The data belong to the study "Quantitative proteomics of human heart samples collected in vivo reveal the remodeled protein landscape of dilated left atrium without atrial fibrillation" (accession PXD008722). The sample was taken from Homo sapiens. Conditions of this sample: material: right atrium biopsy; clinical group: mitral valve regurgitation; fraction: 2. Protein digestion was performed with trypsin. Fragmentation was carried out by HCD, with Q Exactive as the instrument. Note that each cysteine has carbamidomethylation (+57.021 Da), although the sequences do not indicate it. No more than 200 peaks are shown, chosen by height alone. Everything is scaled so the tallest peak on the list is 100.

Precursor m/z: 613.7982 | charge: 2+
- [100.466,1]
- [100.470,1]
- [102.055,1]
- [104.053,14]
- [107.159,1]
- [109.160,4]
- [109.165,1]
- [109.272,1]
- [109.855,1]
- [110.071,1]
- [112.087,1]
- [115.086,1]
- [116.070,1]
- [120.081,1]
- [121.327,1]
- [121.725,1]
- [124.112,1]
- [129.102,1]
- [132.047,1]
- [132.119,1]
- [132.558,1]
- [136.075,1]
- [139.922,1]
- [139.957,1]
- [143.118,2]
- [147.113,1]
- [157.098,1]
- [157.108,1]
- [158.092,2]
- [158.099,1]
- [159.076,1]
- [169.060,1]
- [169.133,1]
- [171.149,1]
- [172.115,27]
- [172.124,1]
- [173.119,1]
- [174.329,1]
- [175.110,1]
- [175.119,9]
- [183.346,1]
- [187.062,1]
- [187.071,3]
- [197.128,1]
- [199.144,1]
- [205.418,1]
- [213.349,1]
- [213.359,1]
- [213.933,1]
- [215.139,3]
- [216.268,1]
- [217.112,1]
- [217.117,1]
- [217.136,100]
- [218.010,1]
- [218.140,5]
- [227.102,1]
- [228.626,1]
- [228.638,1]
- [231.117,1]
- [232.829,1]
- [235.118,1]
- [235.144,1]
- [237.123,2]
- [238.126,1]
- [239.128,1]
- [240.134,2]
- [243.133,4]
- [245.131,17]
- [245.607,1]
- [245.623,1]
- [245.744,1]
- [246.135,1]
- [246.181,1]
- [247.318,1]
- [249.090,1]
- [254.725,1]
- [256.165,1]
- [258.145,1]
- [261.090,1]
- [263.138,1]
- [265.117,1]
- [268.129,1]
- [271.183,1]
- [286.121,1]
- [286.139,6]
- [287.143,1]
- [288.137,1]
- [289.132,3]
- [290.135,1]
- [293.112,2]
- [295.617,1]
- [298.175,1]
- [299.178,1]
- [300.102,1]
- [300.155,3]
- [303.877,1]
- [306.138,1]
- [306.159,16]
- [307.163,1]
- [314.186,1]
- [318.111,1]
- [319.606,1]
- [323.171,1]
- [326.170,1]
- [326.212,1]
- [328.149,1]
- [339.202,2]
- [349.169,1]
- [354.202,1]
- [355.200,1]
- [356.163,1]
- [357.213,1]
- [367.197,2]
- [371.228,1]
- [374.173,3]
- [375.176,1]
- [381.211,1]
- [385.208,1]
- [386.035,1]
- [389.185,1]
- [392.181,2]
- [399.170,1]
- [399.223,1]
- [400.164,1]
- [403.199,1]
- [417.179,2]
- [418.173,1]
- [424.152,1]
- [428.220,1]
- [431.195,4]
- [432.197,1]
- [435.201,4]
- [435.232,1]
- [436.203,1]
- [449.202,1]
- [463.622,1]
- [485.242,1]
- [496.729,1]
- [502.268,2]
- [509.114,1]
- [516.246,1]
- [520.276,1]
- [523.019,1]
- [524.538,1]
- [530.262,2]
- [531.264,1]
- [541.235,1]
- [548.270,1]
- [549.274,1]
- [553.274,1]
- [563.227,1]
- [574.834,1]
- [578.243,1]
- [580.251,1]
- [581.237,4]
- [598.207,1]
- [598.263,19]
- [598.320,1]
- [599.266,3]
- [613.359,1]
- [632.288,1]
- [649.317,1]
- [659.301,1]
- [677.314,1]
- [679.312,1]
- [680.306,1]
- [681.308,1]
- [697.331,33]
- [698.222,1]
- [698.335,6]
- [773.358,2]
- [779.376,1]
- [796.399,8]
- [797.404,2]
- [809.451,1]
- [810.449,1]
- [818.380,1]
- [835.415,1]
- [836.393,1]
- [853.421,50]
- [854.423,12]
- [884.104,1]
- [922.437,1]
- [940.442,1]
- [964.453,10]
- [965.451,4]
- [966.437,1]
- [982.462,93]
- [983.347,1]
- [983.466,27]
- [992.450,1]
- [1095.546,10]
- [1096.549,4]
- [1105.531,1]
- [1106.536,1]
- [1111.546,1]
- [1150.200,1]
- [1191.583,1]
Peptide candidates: {"MIEGVVYEMR": "almost certain, 99%"}
Formula: C53H87N13O16S2
Monoisotopic mass: 1225.5835 Da
Share of listed intensity explained: 85%
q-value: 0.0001
Source protein: Myosin-binding protein C, cardiac-type (MYBPC3, Q14896)
Position in protein: 836-845
Protein's organism: Homo sapiens
Stretches of unproven order: none
Ions assigned: 102.055 (imm. E), 104.053 (imm. M), 112.087 (imm. R-NH3), 129.102 (int. GV-CO), 136.075 (imm. Y), 157.098 (int. GV), 157.108 (y1-H2O), 158.092 (y1-NH3), 159.076 (int. EG-CO), 169.060 (int. EG-H2O), 171.149 (int. VV-CO), 175.119 (y1), 187.071 (int. EG), 199.144 (int. VV), 215.139 (int. IE-CO), 217.136 (a2), 218.140 (a2 M+1), 235.144 (int. VY-CO), 243.133 (int. IE), 245.131 (b2), 256.165 (int. GVV), 261.090 (int. EM), 263.138 (int. VY), 265.117 (int. YE-CO), 268.129 (int. EGV-H2O), 286.139 (int. EGV), 287.143 (int. EGV M+1), 289.132 (y2-NH3), 290.135 (y2-NH3 M+1), 293.112 (int. YE), 300.155 (int. IEG), 306.159 (y2), 307.163 (y2 M+1), 349.169 (y5²⁺), 356.163 (b3-H2O), 374.173 (b3), 375.176 (b3 M+1), 385.208 (int. EGVV), 392.181 (int. VYE), 399.223 (int. IEGV), 403.199 (a4), 418.173 (y3-NH3), 424.152 (int. YEM), 431.195 (b4), 432.197 (b4 M+1), 435.201 (y3), 436.203 (y3 M+1), 502.268 (a5), 530.262 (b5), 531.264 (b5 M+1), 580.251 (y4-H2O), 581.237 (y4-NH3), 598.263 (y4), 599.266 (y4 M+1), 680.306 (y5-NH3), 681.308 (y5-NH3 M+1), 697.331 (y5), 698.335 (y5 M+1), 779.376 (y6-NH3), 796.399 (y6), 797.404 (y6 M+1), 835.415 (y7-H2O), 836.393 (y7-NH3), 853.421 (y7), 854.423 (y7 M+1), 964.453 (y8-H2O), 965.451 (y8-H2O M+1), 982.462 (y8), 983.466 (y8 M+1), 1095.546 (y9), 1096.549 (y9 M+1)